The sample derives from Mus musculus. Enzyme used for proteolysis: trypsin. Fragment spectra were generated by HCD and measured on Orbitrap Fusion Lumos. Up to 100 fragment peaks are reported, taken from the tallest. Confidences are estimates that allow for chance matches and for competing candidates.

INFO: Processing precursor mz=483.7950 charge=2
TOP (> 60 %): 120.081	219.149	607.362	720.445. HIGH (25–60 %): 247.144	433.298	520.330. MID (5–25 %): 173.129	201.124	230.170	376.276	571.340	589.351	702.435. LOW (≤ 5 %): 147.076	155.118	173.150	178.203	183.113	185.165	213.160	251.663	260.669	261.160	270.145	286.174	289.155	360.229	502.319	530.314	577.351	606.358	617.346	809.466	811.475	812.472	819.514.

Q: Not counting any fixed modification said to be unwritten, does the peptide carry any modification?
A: Yes, this peptide carries a TMT 6/10/11-plex tag on K7.

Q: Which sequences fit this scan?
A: FVLSSGK(tmt) (99%)

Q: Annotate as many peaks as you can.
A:
  120.081 immonium F
  173.129 internal-LS-CO
  183.113 internal-LS-H2O
  185.165 internal-VL-CO
  201.124 internal-LS
  213.160 internal-VL
  219.149 a2
  230.170 whole tag
  247.144 b2
  360.229 b3
  376.276 y1
  433.298 y2
  502.319 y3-H2O
  520.330 y3
  589.351 y4-H2O
  607.362 y4
  702.435 y5-H2O
  720.445 y5
  819.514 y6

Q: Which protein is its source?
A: Calreticulin (Calr, P14211), residues 49 to 55.

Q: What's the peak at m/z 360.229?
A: The peak at m/z 360.229 is b3: the first 3 residues (FVL), charge 1+.

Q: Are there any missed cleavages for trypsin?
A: No site was missed.